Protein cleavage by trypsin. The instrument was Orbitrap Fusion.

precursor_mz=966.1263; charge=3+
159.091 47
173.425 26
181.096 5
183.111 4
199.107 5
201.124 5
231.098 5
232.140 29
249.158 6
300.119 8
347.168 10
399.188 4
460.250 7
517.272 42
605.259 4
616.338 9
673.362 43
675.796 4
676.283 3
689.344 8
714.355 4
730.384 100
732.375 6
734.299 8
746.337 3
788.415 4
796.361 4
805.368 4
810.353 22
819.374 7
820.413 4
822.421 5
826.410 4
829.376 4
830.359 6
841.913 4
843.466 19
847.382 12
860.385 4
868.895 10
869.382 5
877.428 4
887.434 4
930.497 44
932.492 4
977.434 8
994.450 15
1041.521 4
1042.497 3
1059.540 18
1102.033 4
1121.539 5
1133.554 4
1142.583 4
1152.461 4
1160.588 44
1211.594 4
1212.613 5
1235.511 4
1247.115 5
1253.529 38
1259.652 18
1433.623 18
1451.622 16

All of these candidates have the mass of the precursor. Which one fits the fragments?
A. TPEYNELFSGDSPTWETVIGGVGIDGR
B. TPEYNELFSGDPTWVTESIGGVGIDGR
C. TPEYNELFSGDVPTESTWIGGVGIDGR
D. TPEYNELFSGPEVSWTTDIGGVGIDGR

Selected: B, TPEYNELFSGDPTWVTESIGGVGIDGR. Matches among the b and y ions: 15 for A, 20 for B, 15 for C and 15 for D.

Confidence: 99%
Peak assignments: 232.14 -> y2, 347.17 -> y3, 460.25 -> y4, 517.27 -> y5, 616.34 -> y6, 673.36 -> y7, 730.38 -> y8, 843.47 -> y9, 930.50 -> y10, 1059.54 -> y11, 1160.59 -> y12, 1259.65 -> y13, 822.42 -> y16^2, 199.11 -> b2, 605.26 -> b5, 734.30 -> b6, 847.38 -> b7, 994.45 -> b8, 1253.53 -> b11, 1451.62 -> b13, 1041.52 -> y11-H2O, 1142.58 -> y12-H2O, 181.10 -> b2-H2O, 829.38 -> b7-H2O, 830.36 -> b7-NH3, 1235.51 -> b11-H2O, 1433.62 -> b13-H2O, 183.11 -> internal VT-H2O, 201.12 -> internal VT, 231.10 -> internal TE, 746.34 -> internal PEYNEL, 159.09 -> imm. W